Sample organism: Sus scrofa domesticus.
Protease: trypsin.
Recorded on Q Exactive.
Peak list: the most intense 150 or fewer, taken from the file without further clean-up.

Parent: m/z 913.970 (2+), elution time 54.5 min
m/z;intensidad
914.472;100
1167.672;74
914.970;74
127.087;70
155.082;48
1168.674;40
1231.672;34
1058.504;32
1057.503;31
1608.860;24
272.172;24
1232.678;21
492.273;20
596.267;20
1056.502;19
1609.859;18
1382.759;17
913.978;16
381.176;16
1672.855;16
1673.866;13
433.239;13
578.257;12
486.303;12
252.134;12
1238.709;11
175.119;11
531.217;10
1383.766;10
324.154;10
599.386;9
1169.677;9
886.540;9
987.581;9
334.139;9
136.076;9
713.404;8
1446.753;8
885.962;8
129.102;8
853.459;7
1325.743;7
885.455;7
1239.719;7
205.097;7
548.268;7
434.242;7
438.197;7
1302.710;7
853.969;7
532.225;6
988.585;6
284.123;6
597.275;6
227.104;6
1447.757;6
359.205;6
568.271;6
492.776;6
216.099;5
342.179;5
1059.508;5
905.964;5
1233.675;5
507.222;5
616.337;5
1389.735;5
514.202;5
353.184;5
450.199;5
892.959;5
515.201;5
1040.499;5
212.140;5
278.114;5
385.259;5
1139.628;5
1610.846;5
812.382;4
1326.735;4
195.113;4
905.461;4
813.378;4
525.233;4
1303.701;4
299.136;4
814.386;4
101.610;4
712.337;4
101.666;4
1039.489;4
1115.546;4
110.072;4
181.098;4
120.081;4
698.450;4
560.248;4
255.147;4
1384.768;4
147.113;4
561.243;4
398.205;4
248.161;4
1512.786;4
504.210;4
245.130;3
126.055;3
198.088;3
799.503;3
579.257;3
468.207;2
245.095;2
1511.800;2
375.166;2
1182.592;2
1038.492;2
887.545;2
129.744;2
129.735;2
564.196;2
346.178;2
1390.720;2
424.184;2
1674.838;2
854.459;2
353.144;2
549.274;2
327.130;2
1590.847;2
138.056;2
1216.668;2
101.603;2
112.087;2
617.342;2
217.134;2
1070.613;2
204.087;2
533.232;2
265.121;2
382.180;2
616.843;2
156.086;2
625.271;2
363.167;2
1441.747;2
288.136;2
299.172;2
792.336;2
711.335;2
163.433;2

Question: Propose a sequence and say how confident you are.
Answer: GPPEGSAPM[+15.9949]TSTVITIPR [high]

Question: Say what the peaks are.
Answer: 175.119 [y1] | 272.172 [y2] | 385.259 [y3] | 486.303 [y4] | 599.386 [y5] | 698.450 [y6] | 799.503 [y7] | 886.540 [y8] | 987.581 [y9] | 1231.672 [y11] | 616.337 [y11 2+] | 1302.710 [y12] | 1389.735 [y13] | 1446.753 [y14] | 1672.855 [y16] | 885.455 [y17 2+] | 155.082 [b2] | 252.134 [b3] | 381.176 [b4] | 438.197 [b5] | 525.233 [b6] | 596.267 [b7] | 255.147 [y2-NH3] | 1070.613 [y10-CH4SO] | 1167.672 [y11-CH4SO] | 1238.709 [y12-CH4SO] | 1325.743 [y13-CH4SO] | 1382.759 [y14-CH4SO] | 1511.800 [y15-CH4SO] | 1608.860 [y16-CH4SO] | 853.459 [y17-CH4SO 2+] | 363.167 [b4-H2O] | 507.222 [b6-H2O] | 578.257 [b7-H2O] | 127.087 [a2] | 353.184 [a4] | 568.271 [a7] | 905.461 [precursor-NH3 2+] | 195.113 [internal PP] | 198.088 [internal GSA-H2O] | 216.099 [internal GSA] | 227.104 [internal PE] | 245.095 [internal PM[+15.9949]] | 284.123 [internal PEG] | 324.154 [internal PPE] | 468.207 [internal PPEGS] | 112.087 [imm R-NH3] | 156.086 [b2 iso1] | 382.180 [b4 iso1] | 579.257 [b7-H2O iso1] | 597.275 [b7 iso1] | 616.843 [y11 2+ iso1] | 617.342 [y11 2+ iso2] | 885.962 [y17 2+ iso1] | 887.545 [y8 iso1] | 905.964 [precursor-NH3 2+ iso1] | 988.585 [y9 iso1] | 1168.674 [y11-CH4SO iso1] | 1169.677 [y11-CH4SO iso2] | 1232.678 [y11 iso1] | 1233.675 [y11 iso2] | 1239.719 [y12-CH4SO iso1] | 1383.766 [y14-CH4SO iso1] | 1384.768 [y14-CH4SO iso2] | 1447.757 [y14 iso1] | 1609.859 [y16-CH4SO iso1] | 1673.866 [y16 iso1]

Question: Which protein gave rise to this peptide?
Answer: Interferon-induced transmembrane protein 1 (LOC102161418, A0A8D1TSV5), residues 65 to 82; the same sequence is also encoded elsewhere (other genes: 12).

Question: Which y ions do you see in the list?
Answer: y1, y2, y3, y4, y5, y6, y7, y8, y9, y11, y12, y13, y14, y16 and y17.

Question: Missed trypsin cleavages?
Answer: Count: 0.

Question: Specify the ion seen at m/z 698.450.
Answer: Assignment for m/z 698.450: y6, i.e. the last 6 residues (VITIPR), charge 1+.